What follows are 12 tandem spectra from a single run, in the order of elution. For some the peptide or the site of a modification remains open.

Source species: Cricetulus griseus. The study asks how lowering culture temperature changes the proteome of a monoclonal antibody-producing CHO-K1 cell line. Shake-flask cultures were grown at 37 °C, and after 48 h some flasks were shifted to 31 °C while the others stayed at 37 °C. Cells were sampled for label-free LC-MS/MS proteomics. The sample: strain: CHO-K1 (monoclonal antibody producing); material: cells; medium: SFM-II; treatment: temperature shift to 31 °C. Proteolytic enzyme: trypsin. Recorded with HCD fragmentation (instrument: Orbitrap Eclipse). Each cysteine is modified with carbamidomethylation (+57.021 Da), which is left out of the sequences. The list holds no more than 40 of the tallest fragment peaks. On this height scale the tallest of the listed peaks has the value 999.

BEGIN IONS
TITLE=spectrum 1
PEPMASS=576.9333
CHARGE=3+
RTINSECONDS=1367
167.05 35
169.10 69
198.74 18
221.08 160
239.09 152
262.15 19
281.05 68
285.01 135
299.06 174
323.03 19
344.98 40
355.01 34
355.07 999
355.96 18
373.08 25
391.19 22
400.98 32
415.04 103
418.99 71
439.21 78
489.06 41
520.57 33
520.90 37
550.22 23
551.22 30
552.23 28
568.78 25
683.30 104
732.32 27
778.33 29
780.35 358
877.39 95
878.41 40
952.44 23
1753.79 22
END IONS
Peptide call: APPPGSESQPPPCHGGR selected as M+1 (0.85); alternatively other (0.15)
Fragment ions:
780.35: y7
683.30: y6
877.39: y8
439.21: y8++
169.10: b2
520.90: y15+++ isotope
520.57: y15+++

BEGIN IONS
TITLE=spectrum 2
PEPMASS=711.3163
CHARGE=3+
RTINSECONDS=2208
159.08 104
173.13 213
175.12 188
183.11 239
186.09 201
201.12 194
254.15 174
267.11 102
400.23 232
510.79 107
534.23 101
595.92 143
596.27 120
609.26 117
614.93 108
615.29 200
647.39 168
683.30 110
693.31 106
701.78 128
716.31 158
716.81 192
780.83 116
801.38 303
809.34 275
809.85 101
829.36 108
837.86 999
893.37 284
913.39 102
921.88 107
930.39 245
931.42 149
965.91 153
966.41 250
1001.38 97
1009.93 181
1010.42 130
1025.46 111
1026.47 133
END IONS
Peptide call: LSAGQGGESDGFSHSEGQPQR selected as M+1 (0.99)
Fragment ions:
837.86: y16++
801.38: y7
893.37: y17-NH3++
809.34: y15++
966.41: y19++ isotope
930.39: y18++
183.11: b2-H2O
400.23: y3
173.13: a2
186.09: internal GQ
615.29: y11++
201.12: b2
716.81: y13++ isotope
175.12: y1
254.15: b3-H2O
716.31: y13++
965.91: y19++
1026.47: y9 isotope
780.83: y14++
1025.46: y9
683.30: b8-NH3
921.88: y18-NH3++
159.08: internal SA

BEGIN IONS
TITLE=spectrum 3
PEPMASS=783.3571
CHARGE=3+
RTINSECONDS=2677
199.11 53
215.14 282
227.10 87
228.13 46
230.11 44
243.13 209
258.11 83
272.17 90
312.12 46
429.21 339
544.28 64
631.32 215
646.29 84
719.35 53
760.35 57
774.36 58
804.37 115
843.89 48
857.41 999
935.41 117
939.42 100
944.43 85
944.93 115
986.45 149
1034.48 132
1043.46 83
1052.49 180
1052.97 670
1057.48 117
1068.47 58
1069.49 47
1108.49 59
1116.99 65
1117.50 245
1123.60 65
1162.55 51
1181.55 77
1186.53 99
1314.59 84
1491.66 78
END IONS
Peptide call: SEKETTQMVQEAEPESGSQPR (0.99)
Fragment ions:
857.41: y8
429.21: y8++
631.32: y6
986.45: y9
1034.48: b9
1057.48: y10
935.41: b8
804.37: b7
1186.53: y11
272.17: y2
227.10: internal EP
1314.59: y12
646.29: b11++
258.11: internal QE
1491.66: b13
544.28: y5
760.35: y7
199.11: internal EP-CO
1162.55: b10
228.13: internal VQ
230.11: internal TQ

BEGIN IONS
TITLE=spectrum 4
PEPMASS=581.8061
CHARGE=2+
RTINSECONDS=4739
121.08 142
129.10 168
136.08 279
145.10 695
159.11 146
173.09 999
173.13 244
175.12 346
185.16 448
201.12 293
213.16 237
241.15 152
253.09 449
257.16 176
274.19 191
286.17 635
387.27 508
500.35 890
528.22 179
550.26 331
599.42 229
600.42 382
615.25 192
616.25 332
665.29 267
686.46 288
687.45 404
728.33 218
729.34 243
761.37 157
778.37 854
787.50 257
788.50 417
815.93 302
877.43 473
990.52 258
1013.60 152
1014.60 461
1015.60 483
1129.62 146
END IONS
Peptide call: TALVLDGW[Dioxidation]QK (0.85); alternatively other (0.15)
Fragment ions:
173.09: b2
778.37: y6
145.10: a2
286.17: b3
877.43: y7
550.26: y4
665.29: y5
990.52: y8
257.16: y2-H2O
129.10: y1-H2O

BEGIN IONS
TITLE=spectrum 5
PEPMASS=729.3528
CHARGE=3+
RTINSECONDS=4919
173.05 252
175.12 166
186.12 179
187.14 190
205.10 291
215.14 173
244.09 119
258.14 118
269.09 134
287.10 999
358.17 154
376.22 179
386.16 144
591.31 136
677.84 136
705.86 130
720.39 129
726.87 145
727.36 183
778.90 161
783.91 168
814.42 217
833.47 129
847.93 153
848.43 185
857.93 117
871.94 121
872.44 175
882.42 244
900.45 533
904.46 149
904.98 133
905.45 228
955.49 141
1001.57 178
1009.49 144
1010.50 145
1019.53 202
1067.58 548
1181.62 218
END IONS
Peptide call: DGNVGDAFDINPHSGSIITQK selected as M+1 (0.99)
Fragment ions:
287.10: b3
1067.58: y10
900.45: y17++
173.05: b2
1181.62: y11
814.42: y15++
187.14: internal IT-CO
376.22: y3
872.44: y16++ isotope
215.14: internal IT
778.90: y14++
358.17: a4
386.16: b4
591.31: y11++
269.09: b3-H2O
833.47: y8
871.94: y16++
244.09: internal GDA
258.14: y2-NH3

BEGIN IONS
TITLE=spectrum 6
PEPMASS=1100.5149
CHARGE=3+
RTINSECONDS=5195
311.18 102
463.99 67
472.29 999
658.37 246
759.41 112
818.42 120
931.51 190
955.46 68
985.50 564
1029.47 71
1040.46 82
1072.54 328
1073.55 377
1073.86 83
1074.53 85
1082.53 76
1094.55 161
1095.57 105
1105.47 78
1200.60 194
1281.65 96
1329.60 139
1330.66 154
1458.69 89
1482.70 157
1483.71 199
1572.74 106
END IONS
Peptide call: GPRPQGPQIYGAMEDQNQEQSPETWPSLR selected as M+3 (0.65); alternatively GPRPQGPQIYGAMEDQN[Deamidated]QEQSPETWPSLR selected as M+2 (0.15); alternatively GPRPQGPQIYGAMEDQNQ[Deamidated]EQSPETWPSLR selected as M+2 (0.10); alternatively other (0.10)
Either deamidation, or the instrument picked a heavier isotope.
Fragment ions, assuming the first:
472.29: y4
985.50: y8
1073.55: y9 isotope
1072.54: y9
658.37: y5
1483.71: b14 isotope
1200.60: y10
931.51: b9
1482.70: b14
818.42: b8
759.41: y6
311.18: b3
1040.46: b19-NH3++

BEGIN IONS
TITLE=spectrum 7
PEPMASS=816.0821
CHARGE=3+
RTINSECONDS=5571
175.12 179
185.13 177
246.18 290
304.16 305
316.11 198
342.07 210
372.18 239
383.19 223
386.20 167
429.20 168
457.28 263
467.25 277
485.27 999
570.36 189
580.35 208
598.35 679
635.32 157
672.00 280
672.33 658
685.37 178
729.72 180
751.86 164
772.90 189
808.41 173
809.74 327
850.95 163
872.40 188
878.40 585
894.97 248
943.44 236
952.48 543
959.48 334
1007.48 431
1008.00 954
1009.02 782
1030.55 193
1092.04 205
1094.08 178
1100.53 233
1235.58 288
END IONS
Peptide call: EEGIIDSSDKEIVAEAERLDVK selected as M+1 (0.90)
Fragment ions:
1009.02: y18++
952.48: y17++
809.74: p-H2O+++
246.18: y2
894.97: y16++
1100.53: b20++
1092.04: b20-NH3++
316.11: b3
1030.55: y9
1094.08: y20++
429.20: b4

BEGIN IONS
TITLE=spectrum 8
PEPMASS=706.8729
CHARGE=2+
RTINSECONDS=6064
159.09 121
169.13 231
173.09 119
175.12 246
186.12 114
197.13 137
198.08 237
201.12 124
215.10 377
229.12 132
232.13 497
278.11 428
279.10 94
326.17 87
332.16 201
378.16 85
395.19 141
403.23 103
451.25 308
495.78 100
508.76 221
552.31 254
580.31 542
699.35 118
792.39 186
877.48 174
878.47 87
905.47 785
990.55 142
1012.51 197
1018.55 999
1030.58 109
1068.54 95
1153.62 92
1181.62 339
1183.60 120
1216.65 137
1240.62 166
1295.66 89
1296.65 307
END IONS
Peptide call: LDTLHPDLIYNV (0.99)
Fragment ions:
1018.55: b9
905.47: b8
580.31: b5
232.13: y2
278.11: internal YN
215.10: y2-NH3
1181.62: b10
552.31: a5
792.39: b7
395.19: y3
229.12: b2
201.12: a2
1153.62: a10
1295.66: b11
326.17: internal PDL
378.16: y3-NH3

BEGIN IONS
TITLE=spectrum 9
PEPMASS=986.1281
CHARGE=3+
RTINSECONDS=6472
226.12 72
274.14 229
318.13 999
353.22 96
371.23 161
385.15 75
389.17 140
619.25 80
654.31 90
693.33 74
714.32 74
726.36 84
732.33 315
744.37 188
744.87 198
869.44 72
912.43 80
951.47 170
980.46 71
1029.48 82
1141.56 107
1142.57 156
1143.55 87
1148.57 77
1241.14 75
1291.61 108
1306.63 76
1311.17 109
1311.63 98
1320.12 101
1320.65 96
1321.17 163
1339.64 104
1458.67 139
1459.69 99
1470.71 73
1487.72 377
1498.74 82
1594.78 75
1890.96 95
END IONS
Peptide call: CSENKLPAELQDLPGLTHQYWSAPSD (0.90)
Fragment ions:
318.13: y3
732.33: b6
1142.57: b10
389.17: y4
1458.67: y13
1320.12: b23++
1311.63: b23-NH3++
654.31: internal PAELQD
1029.48: b9
1498.74: b13
619.25: b5
693.33: b12++
714.32: b6-H2O
980.46: p-NH3+++

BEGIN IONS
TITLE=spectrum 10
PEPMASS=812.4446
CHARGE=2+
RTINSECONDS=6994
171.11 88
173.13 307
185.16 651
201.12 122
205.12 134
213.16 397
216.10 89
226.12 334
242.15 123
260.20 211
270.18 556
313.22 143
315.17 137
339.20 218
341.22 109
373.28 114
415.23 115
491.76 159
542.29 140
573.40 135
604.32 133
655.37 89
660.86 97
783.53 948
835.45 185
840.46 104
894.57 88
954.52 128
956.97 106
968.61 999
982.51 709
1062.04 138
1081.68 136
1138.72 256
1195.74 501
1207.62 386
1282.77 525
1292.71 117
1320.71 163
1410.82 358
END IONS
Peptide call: FRPSIAYFPQIVSV (0.70); alternatively other (0.30)
Fragment ions:
982.51: b8
1207.62: b10
835.45: b7
1320.71: b11
491.76: b8++
205.12: y2
604.32: b10++
954.52: a8
1292.71: a11
660.86: b11++

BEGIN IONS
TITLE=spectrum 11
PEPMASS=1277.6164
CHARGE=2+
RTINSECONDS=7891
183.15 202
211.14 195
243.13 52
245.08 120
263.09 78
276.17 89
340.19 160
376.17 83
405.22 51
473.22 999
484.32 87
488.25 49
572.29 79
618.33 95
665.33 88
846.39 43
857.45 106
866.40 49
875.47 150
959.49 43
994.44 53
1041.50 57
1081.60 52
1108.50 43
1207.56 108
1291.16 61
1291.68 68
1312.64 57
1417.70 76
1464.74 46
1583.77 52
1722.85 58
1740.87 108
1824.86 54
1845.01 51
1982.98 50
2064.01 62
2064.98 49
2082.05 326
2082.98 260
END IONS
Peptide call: EKPYFPIPEDYTFIQNVPLED (0.90)
Fragment ions:
473.22: y4
2082.05: b17
183.15: internal PI-CO
211.14: internal PI
340.19: internal IPE
875.47: b7
245.08: y2-H2O
1740.87: b14
857.45: b7-H2O
618.33: internal PYFPI
665.33: b5
376.17: y3
572.29: y5
263.09: y2
2064.01: b17-H2O
1722.85: b14-H2O
1041.50: b17++
243.13: internal LE
1982.98: b16
2064.98: b17-NH3

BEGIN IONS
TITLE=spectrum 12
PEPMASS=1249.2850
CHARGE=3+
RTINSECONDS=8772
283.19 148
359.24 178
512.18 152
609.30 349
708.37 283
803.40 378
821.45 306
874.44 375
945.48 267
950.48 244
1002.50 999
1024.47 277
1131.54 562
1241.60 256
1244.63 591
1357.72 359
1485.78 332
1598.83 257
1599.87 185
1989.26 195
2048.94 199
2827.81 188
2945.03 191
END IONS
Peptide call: HSEAAIVLEQYAQDYEEAVLQLLEGAAWEEALR selected as M+1 (0.99)
Fragment ions:
1002.50: y9
1244.63: y11
1131.54: y10
803.40: y6
874.44: y7
1357.72: y12
609.30: b6
1485.78: y13
821.45: b8
708.37: b7
1024.47: b18++
945.48: y8
1598.83: y14
1241.60: b11
950.48: b9
359.24: y3